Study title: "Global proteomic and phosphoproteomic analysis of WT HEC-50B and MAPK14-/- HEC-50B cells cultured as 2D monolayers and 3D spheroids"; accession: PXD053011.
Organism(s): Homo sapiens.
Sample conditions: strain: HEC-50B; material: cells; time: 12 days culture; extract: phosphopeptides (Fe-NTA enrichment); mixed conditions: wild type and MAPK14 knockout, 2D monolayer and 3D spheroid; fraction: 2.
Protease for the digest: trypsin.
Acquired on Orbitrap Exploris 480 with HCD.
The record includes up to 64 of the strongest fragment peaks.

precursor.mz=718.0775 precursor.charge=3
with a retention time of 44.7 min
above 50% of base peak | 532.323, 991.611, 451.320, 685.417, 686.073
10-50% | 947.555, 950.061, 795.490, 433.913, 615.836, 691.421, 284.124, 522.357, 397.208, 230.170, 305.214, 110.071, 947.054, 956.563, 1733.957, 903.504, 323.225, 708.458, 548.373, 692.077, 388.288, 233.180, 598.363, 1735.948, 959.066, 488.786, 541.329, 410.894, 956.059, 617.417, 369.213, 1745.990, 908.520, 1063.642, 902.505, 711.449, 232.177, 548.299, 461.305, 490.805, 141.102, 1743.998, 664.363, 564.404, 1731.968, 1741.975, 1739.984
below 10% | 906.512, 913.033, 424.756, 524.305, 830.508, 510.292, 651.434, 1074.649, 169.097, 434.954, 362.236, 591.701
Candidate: [TMTpro]-GGEK[TMTpro]T[Phospho]PVSGSLK[TMTpro] (confident)
Modifications: a TMTpro tag on the N-terminus, a TMTpro tag on K4, phosphorylation on T5 and a TMTpro tag on K12 | Theoretical neutral mass: 2151.2122 Da | Error: -0.7 ppm | Share of listed intensity explained: 32% | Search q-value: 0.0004 | Observed mass: 2151.211 Da
Peak labels:
y1 +K[TMTpro] 451.320
y2 +L 564.404
y3 +S 651.434
y4 +G 708.458
y5 +S 795.490
y7 +PV 991.611
y10 +EK[TMTpro]T[Phospho] 1733.957
b1 +[TMTpro]-G 362.236
b3 +GE 548.299
b4++ +K[TMTpro] 490.805
y8-H3PO4 1074.649
b5-H3PO4 1063.642
b5-H3PO4++ 532.323
p-H3PO4+++ 685.417
cleaved tag 305.214